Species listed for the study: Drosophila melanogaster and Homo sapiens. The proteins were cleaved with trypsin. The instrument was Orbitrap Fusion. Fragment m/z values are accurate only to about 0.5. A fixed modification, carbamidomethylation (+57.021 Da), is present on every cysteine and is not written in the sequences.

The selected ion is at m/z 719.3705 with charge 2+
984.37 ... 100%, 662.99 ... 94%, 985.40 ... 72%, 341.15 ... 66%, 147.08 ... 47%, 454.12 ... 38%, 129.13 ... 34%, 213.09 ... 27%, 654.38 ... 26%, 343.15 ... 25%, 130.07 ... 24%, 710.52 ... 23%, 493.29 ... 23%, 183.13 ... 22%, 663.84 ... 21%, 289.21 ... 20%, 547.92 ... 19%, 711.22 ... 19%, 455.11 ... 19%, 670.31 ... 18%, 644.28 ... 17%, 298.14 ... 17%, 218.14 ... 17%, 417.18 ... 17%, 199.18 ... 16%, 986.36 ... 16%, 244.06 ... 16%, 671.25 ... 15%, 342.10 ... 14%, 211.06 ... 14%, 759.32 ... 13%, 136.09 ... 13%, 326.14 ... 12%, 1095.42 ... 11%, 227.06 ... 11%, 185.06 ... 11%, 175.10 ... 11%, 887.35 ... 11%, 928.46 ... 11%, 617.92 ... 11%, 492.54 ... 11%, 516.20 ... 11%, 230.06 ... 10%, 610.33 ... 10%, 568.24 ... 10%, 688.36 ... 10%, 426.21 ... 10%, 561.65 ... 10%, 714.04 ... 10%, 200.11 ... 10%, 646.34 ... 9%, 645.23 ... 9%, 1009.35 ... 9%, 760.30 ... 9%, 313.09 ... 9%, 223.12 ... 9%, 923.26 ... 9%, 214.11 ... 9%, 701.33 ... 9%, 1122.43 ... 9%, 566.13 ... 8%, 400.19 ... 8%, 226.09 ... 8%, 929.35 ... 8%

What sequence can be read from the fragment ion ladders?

The precursor at m/z 719.3705 with charge 2+ has a neutral mass of 1436.726 Da.

Reading from the C-terminal end, the y series starts at water plus a proton (19.018):
y1 147.08: +128.06 = K/Q
y2 218.14: +71.06 = A
y3 289.21: +71.07 = A
y4 417.18: +127.97 = K/Q
y5 516.20: +99.02 = V
y6 644.28: +128.08 = K/Q
y7 759.32: +115.04 = D
y8 887.35: +128.03 = K/Q
y9 984.37: +97.02 = P
MH+ exceeds the last y ion by 453.36, corresponding to residues not identified by this step

The b series is read from the N-terminus and starts from a proton (1.007):
b2 211.06: +210.05 = a gap that may be L/I + P (this step gives no order)
b3 326.14: +115.08 = D
b4 454.12: +127.98 = K/Q

The steps fix [gap 210.05]D(K/Q)P(K/Q)D(K/Q)V(K/Q)AA(K/Q), where a mass stands for residues that they leave open.

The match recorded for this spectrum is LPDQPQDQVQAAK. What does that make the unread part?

LP accounts for the 210.05 gap (calc. 210.137).
Whole peptide: calculated 1436.726 Da, measured 1436.726.

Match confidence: 0.99
Fragment ions: 147.08 = y1, 218.14 = y2, 289.21 = y3, 417.18 = y4, 516.20 = y5, 644.28 = y6, 759.32 = y7, 887.35 = y8, 984.37 = y9, 662.99 = y12++, 211.06 = b2, 326.14 = b3, 454.12 = b4, 129.13 = y1-H2O, 400.19 = y4-NH3, 183.13 = a2, 298.14 = a3, 426.21 = a4, 710.52 = p-H2O++, 645.23 = y6 M+1, 985.40 = y9 M+1